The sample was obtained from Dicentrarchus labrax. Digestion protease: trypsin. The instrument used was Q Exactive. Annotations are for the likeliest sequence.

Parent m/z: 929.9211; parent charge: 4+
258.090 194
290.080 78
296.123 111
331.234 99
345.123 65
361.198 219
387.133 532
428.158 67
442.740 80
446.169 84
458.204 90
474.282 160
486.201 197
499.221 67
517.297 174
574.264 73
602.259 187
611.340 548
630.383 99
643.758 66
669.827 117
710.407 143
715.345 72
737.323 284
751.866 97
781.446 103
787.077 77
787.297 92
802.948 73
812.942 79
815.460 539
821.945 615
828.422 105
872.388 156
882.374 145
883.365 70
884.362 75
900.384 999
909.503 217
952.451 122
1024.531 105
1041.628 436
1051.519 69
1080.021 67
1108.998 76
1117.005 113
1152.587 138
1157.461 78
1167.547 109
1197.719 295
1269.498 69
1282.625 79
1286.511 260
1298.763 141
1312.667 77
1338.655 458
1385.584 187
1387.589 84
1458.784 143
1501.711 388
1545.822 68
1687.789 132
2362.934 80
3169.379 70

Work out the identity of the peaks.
{"258.090": "int. PC[Carbamidomethyl]", "290.080": "int. C[Carbamidomethyl]E", "361.198": "y2", "387.133": "int. PC[Carbamidomethyl]E", "474.282": "y3", "486.201": "int. PC[Carbamidomethyl]EV", "499.221": "b8++", "611.340": "y4", "643.758": "b10++", "669.827": "y11++", "710.407": "y5", "737.323": "b6", "781.446": "y6", "872.388": "a7", "882.374": "b7-H2O", "883.365": "b7-NH3", "884.362": "b7-NH3 M+1", "900.384": "b7", "909.503": "y7", "1024.531": "y8", "1117.005": "y18++", "1152.587": "y9", "1157.461": "b9", "1286.511": "b10", "1338.655": "y11", "1385.584": "b11", "1501.711": "y12", "1687.789": "y13"}

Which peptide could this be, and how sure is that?
* LHQDQDYPC[Carbamidomethyl]EVVGSWNTWYGEQDQAVHLWR - confident

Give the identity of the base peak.
The m/z 900.384 peak is b7, meaning the first 7 residues (LHQDQDY), charge 1+.

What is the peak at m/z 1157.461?
m/z 1157.461 is identified as b9, representing the first 9 residues (LHQDQDYPC), charge 1+.

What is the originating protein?
Nipsnap homolog 1 (C. elegans) (A0A8C4F6L0), residues 92 to 121; the same sequence is also encoded elsewhere (other genes: 6).

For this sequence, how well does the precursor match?
Error +0.4 ppm vs. calculated m/z 929.9207.